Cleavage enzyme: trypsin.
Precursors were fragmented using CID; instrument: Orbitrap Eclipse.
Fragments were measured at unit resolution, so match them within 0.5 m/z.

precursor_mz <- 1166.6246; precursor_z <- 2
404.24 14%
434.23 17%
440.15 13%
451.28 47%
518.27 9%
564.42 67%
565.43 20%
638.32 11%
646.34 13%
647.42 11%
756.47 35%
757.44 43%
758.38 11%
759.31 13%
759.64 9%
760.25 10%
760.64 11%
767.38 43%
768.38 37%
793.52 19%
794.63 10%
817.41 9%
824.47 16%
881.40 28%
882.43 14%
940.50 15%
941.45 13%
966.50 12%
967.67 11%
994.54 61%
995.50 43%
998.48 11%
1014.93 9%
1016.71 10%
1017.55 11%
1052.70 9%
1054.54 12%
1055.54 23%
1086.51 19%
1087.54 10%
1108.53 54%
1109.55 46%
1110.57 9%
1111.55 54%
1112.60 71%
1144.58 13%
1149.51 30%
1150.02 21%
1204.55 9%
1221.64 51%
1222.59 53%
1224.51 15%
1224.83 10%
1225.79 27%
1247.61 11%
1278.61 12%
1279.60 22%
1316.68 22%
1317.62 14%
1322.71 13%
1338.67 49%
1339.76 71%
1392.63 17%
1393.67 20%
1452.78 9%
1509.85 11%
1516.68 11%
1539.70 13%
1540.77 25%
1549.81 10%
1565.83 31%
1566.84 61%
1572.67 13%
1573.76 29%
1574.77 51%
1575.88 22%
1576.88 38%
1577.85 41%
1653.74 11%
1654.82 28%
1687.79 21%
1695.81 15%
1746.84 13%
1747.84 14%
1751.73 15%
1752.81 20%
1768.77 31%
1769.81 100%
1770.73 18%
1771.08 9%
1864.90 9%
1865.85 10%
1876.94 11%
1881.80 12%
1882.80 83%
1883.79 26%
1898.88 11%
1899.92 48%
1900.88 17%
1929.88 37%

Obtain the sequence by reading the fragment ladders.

With m/z 1166.6246 and charge 2+, the precursor has a neutral mass of 2331.235 Da.

Beginning at water plus a proton (19.018), read the y ions from the C-terminus:
y1 451.28: +432.26 = K(+304.21)
y2 564.42: +113.14 = L/I
y4 793.52: +229.10 = a gap consistent with D + N, or Q + T
y5 940.50: +146.98 = F
y6 1054.54: +114.04 = N
y7 1111.55: +57.01 = G
y9 1338.67: +227.12 = a gap consistent with A + R, or L/I + N, or Q + V
y? 1565.83: +227.16 = a gap consistent with A + R, or L/I + N, or Q + V
y? 1898.88: +333.05 = a gap consistent with F + W, or M(+15.99) + W
Last y ion to whole peptide (MH+): 433.36 = E with the terminal +304.21

The b-ion series, read from the N-terminus, with a start of 1.007 (one proton):
b1 434.23: +433.22 = E with the terminal +304.21
b3 638.32: +204.09 = a gap consistent with F + G, or G + M(+15.99)
b4 767.38: +129.06 = E
b5 824.47: +57.09 = G
b6 881.40: +56.93 = G
b7 994.54: +113.14 = L/I
b8 1108.53: +113.99 = N
b9 1221.64: +113.11 = L/I
b10 1278.61: +56.97 = G
b11 1392.63: +114.02 = N
b12 1539.70: +147.07 = F
b13 1653.74: +114.04 = N
b14 1768.77: +115.03 = D
Remaining mass between the last b ion and MH+ - H2O: 545.46 = a gap consistent with K(+304.21) + L/I

So far the sequence reads (+304.21)-E{204.09}EGGLNLGNFNDLK(+304.21), with masses in place of the unread parts. L is written for L/I.

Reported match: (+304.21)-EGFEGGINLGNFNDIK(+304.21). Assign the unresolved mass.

204.09: GF, 204.090 by calculation
Peptide mass: 2331.236 Da (calculated).

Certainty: 99%
Fragment matches: 434.23: b1; 451.28: y1; 564.42: y2; 565.43: y2 M+1; 638.32: b3; 767.38: b4; 793.52: y4; 794.63: y4 M+1; 824.47: b5; 881.40: b6; 882.43: b6 M+1; 940.50: y5; 966.50: a7; 994.54: b7; 995.50: b7 M+1; 1054.54: y6; 1108.53: b8; 1109.55: b8 M+1; 1111.55: y7; 1204.55: b9-NH3; 1221.64: b9; 1278.61: b10; 1338.67: y9; 1392.63: b11; 1539.70: b12; 1565.83: y12; 1653.74: b13; 1751.73: b14-NH3; 1768.77: b14; 1864.90: b15-NH3; 1865.85: b15-NH3 M+1; 1898.88: y15